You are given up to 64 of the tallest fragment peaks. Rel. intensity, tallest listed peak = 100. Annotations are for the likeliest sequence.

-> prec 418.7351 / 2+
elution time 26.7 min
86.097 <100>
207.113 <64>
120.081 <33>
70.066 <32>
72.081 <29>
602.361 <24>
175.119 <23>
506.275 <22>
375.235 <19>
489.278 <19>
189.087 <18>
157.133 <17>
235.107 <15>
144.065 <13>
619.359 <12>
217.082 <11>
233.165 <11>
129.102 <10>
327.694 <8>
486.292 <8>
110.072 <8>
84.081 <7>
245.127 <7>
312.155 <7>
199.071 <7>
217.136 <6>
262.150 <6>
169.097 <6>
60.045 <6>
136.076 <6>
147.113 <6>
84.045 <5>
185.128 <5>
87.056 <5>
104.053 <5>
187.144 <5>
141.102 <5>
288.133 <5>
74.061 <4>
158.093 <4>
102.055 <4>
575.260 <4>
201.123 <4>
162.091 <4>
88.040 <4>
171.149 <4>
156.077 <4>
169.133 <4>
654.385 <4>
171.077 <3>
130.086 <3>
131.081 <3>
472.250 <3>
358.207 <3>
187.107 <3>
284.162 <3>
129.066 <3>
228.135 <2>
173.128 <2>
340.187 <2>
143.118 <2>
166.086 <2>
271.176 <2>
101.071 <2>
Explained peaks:
175.119  y1
375.235  y3
489.278  y4
602.361  y5
235.107  b2
158.093  y1-NH3
271.176  y2-NH3
358.207  y3-NH3
472.250  y4-NH3
60.045  a1
207.113  a2
173.128  SI-CO internal
201.123  SI internal
228.135  IN internal
86.097  immonium L/I
87.056  immonium N
120.081  immonium F
Putative peptide: SFINSIR
Posterior probability: 0.95
Modifications: none; Calculated monoisotopic mass: 835.4552 Da; Error: +0.5 ppm; Intensity explained: 48%; Bond coverage: 4 of 6; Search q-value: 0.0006; From protein: Collagen alpha-6(VI) chain (COL6A6, A6NMZ7); Organism: Homo sapiens; Residues whose order the peaks leave open: S1-F2, S5-I6

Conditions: Source species: Homo sapiens. Conditions of this sample: material: dermis (de-epithelialized skin); extract: 0.5 M sodium chloride (loosely bound ECM fraction). Enzymatic digestion was performed using trypsin. What were the spectra measured on? Q Exactive.